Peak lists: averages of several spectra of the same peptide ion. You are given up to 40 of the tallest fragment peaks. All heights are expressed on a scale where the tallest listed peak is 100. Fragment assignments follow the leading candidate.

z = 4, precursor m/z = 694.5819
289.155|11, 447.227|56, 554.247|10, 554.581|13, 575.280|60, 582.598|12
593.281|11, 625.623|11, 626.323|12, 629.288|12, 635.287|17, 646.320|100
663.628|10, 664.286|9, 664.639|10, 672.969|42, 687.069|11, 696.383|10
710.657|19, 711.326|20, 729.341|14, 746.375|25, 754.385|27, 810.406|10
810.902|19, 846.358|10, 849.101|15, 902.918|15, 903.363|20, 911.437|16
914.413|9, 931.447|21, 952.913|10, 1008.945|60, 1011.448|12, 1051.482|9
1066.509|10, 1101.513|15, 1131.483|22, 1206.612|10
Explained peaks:
289.155	y3
447.227	y5
575.280	y6
646.320	y7
931.447	y17 2+
626.323	b5
754.385	b6
914.413	b7
1011.448	b8
554.247	b13 3+
1008.945	b16 2+
672.969	b16 3+
710.657	b17 3+
629.288	y7-NH3
1066.509	y19-H2O 2+
554.581	b13 3+ 13C
Rank 1: HFDILQC[Carbamidomethyl]PPDHHYLENIAQGTGGR 0.90
Modified residues: carbamidomethylation on C7
Chemical formula: C121H179N37O37S
Calculated mass: 2774.2983 Da
Bonds covered: 10 of 23
Stretches of unproven order: H1-L5, P9-Y13, L14-N16, G20-T21, G22-R24

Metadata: Material from Zea mays was analysed. Spectra were acquired by CID fragmentation.